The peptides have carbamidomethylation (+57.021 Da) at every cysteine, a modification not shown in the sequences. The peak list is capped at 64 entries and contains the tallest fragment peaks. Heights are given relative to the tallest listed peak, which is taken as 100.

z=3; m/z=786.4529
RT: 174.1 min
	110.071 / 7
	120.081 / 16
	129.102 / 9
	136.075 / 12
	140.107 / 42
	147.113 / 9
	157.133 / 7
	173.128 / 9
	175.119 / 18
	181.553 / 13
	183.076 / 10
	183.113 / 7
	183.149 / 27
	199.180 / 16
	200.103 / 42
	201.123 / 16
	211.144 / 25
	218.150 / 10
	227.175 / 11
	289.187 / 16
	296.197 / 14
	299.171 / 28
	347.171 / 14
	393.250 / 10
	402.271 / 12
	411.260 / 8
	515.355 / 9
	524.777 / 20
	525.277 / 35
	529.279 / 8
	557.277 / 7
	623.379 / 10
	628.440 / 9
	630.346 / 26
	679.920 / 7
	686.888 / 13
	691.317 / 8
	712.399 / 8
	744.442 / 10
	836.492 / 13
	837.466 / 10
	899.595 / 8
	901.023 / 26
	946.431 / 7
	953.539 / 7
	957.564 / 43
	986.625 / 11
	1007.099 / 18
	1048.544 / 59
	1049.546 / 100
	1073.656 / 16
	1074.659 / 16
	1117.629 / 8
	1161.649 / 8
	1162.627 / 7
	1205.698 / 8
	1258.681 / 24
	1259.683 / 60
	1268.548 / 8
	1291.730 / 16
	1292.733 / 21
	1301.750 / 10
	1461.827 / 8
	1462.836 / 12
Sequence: AQVVSNLK(prop)GISMSSSK(prop)LLLAAK (90%)
Mods: propionylation on K8 and propionylation on K16
Error: -1.3 ppm
Cleavages seen: 15 of 21
From protein: Talin-1 (TLN1, Q9Y490)
Position in protein: 1299-1320
Residues whose order the peaks leave open: A1-Q2, V4-L7, S11-M12, S15-K16
Fragment ions: 147.113 -> y(1), 218.150 -> y(2), 289.187 -> y(3), 402.271 -> y(4), 515.355 -> y(5), 628.440 -> y(6), 899.595 -> y(8), 986.625 -> y(9), 1073.656 -> y(10), 1291.730 -> y(12), 1461.827 -> y(14), 200.103 -> b(2), 299.171 -> b(3), 712.399 -> b(7), 953.539 -> b(9), 129.102 -> y(1)-H2O, 201.123 -> y(2)-NH3, 183.076 -> b(2)-NH3, 1074.659 -> y(10) 13C, 1292.733 -> y(12) 13C, 1462.836 -> y(14) 13C

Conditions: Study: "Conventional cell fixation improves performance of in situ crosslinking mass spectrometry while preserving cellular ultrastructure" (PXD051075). The study's record names Escherichia coli and Homo sapiens. Sample details: strain: A549; material: cells; treatment: 4% formaldehyde fixation; dose: 1 mM labeling reagent; time: 30 min labeling; medium: Ham's F-12K with 10% FBS. The proteins had been digested by trypsin. MS instrument: Orbitrap Eclipse | fragmentation: HCD.